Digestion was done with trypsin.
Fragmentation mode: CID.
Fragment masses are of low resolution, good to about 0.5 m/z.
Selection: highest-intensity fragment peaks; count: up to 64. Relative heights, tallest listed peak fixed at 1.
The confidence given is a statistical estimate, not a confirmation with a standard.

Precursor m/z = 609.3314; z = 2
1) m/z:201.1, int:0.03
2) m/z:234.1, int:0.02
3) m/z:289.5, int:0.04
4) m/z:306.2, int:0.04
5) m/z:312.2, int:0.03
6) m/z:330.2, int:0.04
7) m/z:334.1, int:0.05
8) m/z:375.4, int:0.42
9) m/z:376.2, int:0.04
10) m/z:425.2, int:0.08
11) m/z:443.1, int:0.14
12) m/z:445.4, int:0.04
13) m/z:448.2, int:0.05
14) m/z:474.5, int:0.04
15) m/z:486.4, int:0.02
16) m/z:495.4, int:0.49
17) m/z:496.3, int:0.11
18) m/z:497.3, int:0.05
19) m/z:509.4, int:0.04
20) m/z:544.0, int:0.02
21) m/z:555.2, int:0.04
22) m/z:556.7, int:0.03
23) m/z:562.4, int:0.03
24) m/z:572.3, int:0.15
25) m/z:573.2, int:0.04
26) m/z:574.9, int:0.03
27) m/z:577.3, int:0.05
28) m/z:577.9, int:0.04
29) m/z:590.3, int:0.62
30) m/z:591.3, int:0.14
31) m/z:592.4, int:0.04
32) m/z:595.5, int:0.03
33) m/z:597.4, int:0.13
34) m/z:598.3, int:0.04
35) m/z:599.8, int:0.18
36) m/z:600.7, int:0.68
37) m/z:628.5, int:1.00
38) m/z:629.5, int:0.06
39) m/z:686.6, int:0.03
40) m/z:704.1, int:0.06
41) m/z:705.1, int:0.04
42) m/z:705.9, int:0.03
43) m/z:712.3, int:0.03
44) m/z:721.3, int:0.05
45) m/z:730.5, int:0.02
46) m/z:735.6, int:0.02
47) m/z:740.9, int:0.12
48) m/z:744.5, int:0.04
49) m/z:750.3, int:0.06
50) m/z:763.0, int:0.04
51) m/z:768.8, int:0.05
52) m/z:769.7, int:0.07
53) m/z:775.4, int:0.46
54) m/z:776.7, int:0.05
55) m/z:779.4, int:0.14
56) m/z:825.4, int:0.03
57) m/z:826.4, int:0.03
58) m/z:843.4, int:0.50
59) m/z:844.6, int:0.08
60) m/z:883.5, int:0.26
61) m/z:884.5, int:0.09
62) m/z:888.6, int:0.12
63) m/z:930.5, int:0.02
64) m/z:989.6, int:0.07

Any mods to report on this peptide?
Yes. Reportable: oxidation on M5.

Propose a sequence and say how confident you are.
DITLM(+15.99)PGVSIR, probability 0.99

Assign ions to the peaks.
{"a2": 201.1, "b3-H2O": 312.2, "b3": 330.2, "y3": 375.4, "y3 13C": 376.2, "b4-H2O": 425.2, "b4": 443.1, "y9^2": 495.4, "b5-H2O": 572.3, "b5-H2O 13C": 573.2, "b5": 590.3, "b5 13C": 591.3, "parent-H2O^2": 600.7, "y6": 628.5, "y6 13C": 629.5, "b7": 744.5, "y7": 775.4, "b8-H2O": 825.4, "b8": 843.4, "b8 13C": 844.6, "y8": 888.6, "b9": 930.5, "y9": 989.6}

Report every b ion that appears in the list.
b3, b4, b5, b7, b8 and b9.